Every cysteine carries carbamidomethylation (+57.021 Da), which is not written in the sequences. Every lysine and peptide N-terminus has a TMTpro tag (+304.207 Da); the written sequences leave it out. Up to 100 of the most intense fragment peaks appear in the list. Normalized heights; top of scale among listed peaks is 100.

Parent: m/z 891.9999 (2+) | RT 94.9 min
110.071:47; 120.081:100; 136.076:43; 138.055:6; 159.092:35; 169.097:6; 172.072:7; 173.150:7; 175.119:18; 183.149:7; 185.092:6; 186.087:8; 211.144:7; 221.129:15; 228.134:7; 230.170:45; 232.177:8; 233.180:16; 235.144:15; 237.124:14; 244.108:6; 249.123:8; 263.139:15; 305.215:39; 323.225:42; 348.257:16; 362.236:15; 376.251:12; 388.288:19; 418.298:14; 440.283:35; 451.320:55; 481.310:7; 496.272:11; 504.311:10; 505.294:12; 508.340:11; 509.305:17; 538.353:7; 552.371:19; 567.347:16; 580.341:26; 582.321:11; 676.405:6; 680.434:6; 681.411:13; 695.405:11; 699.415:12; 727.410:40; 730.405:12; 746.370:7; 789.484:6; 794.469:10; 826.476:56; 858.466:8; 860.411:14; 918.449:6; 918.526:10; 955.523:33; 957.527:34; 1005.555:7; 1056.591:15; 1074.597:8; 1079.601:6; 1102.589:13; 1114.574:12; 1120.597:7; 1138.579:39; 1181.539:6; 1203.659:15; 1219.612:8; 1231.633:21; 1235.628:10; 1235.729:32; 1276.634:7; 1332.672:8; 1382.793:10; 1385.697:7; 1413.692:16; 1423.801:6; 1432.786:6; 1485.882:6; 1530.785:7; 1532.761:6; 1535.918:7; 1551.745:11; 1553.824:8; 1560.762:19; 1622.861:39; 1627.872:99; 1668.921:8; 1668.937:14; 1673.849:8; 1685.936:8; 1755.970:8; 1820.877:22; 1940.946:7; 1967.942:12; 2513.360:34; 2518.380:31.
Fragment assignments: 451.320 y1, 552.371 y2, 681.411 y3, 957.527 y5, 1056.591 y6, 1203.659 y7, 362.236 b1, 509.305 b2, 580.341 b3, 727.410 b4, 826.476 b5, 955.523 b6, 1102.589 b7, 1231.633 b8, 1332.672 b9, 481.310 a2, 699.415 a4, 1074.597 a7, 120.081 immonium F, 305.215 tag ion
Proposed peptide: GFAFVEFETK
How sure: confident
Modified residues: only the fixed ones; Molecular formula: C73[13C]14H129N13[15N]4O22; Calculated monoisotopic mass: 1781.9849 Da; Intensity explained: 31%; Cleavages seen: 9 of 9; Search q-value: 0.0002; From protein: La-related protein 7 (Larp7, Q5XI01); Residues: 162-171; Precursor neutral mass: 1781.985 Da; Order not fixed by the main ion series: none
Another precursor seems to contribute: VYINYYDMNAANVGWNGSTFA [z=3] - 237.124 y2, 567.347 b2, 680.434 b3, 794.469 b4, 1120.597 b6, 1235.628 b7, 1551.745 b10

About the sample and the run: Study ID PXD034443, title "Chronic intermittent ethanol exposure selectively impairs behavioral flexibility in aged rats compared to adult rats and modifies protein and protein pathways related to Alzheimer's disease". The sample originates from Rattus norvegicus. Protease: trypsin. The data come from Q Exactive HF.